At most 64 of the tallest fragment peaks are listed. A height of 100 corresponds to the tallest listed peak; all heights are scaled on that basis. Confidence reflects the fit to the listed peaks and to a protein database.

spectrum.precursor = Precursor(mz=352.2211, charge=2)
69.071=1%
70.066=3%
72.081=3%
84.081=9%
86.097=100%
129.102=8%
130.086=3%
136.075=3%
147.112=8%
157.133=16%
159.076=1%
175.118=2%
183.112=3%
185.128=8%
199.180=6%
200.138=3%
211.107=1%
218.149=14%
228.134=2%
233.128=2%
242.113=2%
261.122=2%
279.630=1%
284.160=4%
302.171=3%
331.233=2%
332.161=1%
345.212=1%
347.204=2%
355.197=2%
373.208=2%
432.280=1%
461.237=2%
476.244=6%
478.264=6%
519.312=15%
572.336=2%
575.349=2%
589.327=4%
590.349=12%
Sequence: LASTIAK
Conf.: confident
Alternatives: none close
Molecular formula: C31H58N8O10; Precursor error: +0.1 ppm; Share of listed intensity explained: 80%; Backbone bonds with an ion: 6 of 6; Protein's organism: Saccharomyces cerevisiae; Measured neutral mass: 702.428 Da; Stretches of unproven order: none
Identified fragments:
imm(K-NH3): 84.081
imm(L/I): 86.097
y1-H2O: 129.102
y1-NH3: 130.086
y1: 147.112
a2: 157.133
internal AS: 159.076
b2: 185.128
y2-H2O: 200.138
y2: 218.149
internal STI-H2O: 284.160
internal STI: 302.171
y3: 331.233
a4: 345.212
b4-H2O: 355.197
b4: 373.208
y4: 432.280
y5: 519.312
y6-H2O: 572.336
y6: 590.349

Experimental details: Organism(s): Saccharomyces cerevisiae. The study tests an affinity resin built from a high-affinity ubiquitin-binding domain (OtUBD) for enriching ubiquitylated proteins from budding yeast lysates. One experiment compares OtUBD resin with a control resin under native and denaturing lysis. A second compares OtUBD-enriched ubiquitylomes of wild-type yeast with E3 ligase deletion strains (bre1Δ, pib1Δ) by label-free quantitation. Sample conditions: material: whole cell lysate, affinity pulldown eluate; medium: YPD; time: mid-exponential phase. Proteins were subjected to digestion with trypsin. These spectra were measured on Q Exactive.